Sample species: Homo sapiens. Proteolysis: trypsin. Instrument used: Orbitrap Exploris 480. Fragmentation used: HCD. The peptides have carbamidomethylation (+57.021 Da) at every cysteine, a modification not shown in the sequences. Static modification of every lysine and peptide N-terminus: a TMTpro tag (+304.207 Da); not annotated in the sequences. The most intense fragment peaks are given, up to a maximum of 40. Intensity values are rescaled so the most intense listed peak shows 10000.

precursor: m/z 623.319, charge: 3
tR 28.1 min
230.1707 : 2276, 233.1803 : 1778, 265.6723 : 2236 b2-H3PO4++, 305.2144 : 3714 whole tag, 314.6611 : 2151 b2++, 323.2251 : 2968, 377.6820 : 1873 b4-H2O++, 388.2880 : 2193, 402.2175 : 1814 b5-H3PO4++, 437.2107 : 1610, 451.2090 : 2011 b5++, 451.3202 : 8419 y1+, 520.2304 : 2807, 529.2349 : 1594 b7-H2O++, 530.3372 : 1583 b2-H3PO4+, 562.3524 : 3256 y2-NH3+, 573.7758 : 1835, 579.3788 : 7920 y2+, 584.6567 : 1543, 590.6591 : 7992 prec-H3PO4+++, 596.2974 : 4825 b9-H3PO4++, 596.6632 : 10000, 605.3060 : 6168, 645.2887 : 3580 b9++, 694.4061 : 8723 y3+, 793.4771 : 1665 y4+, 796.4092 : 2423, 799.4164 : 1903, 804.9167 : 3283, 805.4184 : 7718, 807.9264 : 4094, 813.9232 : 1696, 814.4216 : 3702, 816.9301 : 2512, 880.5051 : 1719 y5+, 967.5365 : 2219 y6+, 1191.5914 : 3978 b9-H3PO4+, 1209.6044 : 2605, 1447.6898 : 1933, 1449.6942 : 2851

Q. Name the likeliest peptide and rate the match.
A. RS[Phospho]GSESSVDQK
Probability: 0.98